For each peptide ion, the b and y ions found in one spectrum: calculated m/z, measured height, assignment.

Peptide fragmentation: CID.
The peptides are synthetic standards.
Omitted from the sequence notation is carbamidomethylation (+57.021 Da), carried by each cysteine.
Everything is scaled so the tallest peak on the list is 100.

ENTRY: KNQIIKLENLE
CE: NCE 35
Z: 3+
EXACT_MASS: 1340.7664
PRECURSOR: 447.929
148.060[19%] "y1"
186.106[1%] "b3 2+"
242.648[1%] "b4 2+"
243.145[1%] "b2"
261.145[4%] "y2"
299.190[4%] "b5 2+"
363.237[1%] "b6 2+"
371.204[2%] "b3"
375.187[3%] "y3"
419.779[3%] "b7 2+"
429.750[1%] "y7 2+"
484.288[17%] "b4"
484.300[17%] "b8 2+"
486.292[1%] "y8 2+"
504.230[1%] "y4"
541.322[24%] "b9 2+"
550.322[1%] "y9 2+"
597.864[100%] "b10 2+"
607.343[1%] "y10 2+"
617.314[1%] "y5"
725.467[1%] "b6"
745.409[2%] "y6"
838.551[1%] "b7"
858.493[1%] "y7"
967.594[1%] "b8"
1081.636[1%] "b9"
$$$$

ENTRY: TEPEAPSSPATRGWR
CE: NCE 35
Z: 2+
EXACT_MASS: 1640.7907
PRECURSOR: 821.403
231.098[1%] "b2"
328.150[1%] "b3"
361.198[1%] "y2"
418.220[3%] "y3"
422.233[1%] "y7 2+"
457.193[1%] "b4"
465.749[1%] "y8 2+"
509.265[1%] "y9 2+"
528.230[1%] "b5"
557.791[7%] "y10 2+"
574.321[1%] "y4"
593.310[45%] "y11 2+"
612.796[1%] "b12 2+"
625.283[1%] "b6"
641.307[1%] "b13 2+"
675.369[2%] "y5"
706.357[100%] "y13 2+"
712.315[1%] "b7"
734.347[1%] "b14 2+"
746.406[1%] "y6"
770.879[1%] "y14 2+"
799.347[19%] "b8"
843.458[2%] "y7"
896.400[1%] "b9"
930.490[1%] "y8"
967.437[1%] "b10"
1017.522[1%] "y9"
1068.484[1%] "b11"
1114.575[4%] "y10"
1185.612[1%] "y11"
1224.585[2%] "b12"
1281.607[1%] "b13"
1314.655[1%] "y12"
1411.708[1%] "y13"
1467.686[2%] "b14"
$$$$

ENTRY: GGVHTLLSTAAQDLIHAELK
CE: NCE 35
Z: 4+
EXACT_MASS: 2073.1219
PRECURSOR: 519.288
176.092[1%] "b4 2+"
195.123[1%] "y3 2+"
214.119[1%] "b3"
260.197[9%] "y2"
275.173[1%] "y7 3+"
283.158[5%] "b6 2+"
299.171[2%] "y5 2+"
339.700[19%] "b7 2+"
351.178[3%] "b4"
356.201[3%] "y9 3+"
379.880[5%] "y10 3+"
389.239[1%] "y3"
403.559[17%] "y11 3+"
412.255[6%] "y7 2+"
433.740[14%] "b9 2+"
437.242[28%] "y12 3+"
452.225[5%] "b5"
460.277[31%] "y4"
466.253[37%] "y13 3+"
469.259[21%] "b10 2+"
503.947[17%] "y14 3+"
504.777[30%] "b11 2+"
533.798[23%] "y9 2+"
538.958[3%] "b16 3+"
565.309[6%] "b6"
569.317[100%] "y10 2+"
575.324[3%] "y16 3+"
604.835[76%] "y11 2+"
605.651[14%] "b18 3+"
626.320[2%] "b13 2+"
654.034[5%] "y18 3+"
655.359[39%] "y12 2+"
678.393[15%] "b7"
682.862[2%] "b14 2+"
698.875[44%] "y13 2+"
710.420[2%] "y6"
739.404[3%] "b15 2+"
755.417[7%] "y14 2+"
765.425[8%] "b8"
811.959[4%] "y15 2+"
823.504[2%] "y7"
862.483[1%] "y16 2+"
866.473[2%] "b9"
937.510[1%] "b10"
938.531[1%] "y8"
964.515[1%] "b19 2+"
1008.547[1%] "b11"
1009.057[1%] "y19 2+"
$$$$

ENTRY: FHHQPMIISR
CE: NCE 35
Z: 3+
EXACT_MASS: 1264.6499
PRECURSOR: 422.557
143.071[1%] "b2 2+"
175.119[2%] "y1"
188.121[2%] "y3 2+"
211.600[1%] "b3 2+"
244.663[6%] "y4 2+"
262.151[17%] "y2"
275.630[14%] "b4 2+"
285.135[13%] "b2"
310.183[4%] "y5 2+"
324.156[30%] "b5 2+"
358.710[52%] "y6 2+"
375.235[86%] "y3"
389.676[58%] "b6 2+"
422.194[1%] "b3"
446.218[34%] "b7 2+"
488.319[100%] "y4"
491.269[19%] "y8 2+"
502.760[10%] "b8 2+"
550.252[25%] "b4"
559.798[8%] "y9 2+"
619.360[11%] "y5"
647.305[1%] "b5"
716.412[13%] "y6"
778.345[7%] "b6"
844.471[1%] "y7"
891.429[1%] "b7"
$$$$

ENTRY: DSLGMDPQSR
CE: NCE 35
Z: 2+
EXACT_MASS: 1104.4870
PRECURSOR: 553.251
175.119[4%] "y1"
203.066[3%] "b2"
262.151[4%] "y2"
301.648[1%] "y5 2+"
316.150[9%] "b3"
367.169[1%] "y6 2+"
373.172[18%] "b4"
390.210[2%] "y3"
395.679[2%] "y7 2+"
452.221[74%] "y8 2+"
487.262[55%] "y4"
495.737[5%] "y9 2+"
504.212[42%] "b5"
602.289[88%] "y5"
619.239[30%] "b6"
716.292[1%] "b7"
733.330[34%] "y6"
790.351[100%] "y7"
844.351[6%] "b8"
903.435[5%] "y8"
931.383[3%] "b9"
990.467[1%] "y9"
$$$$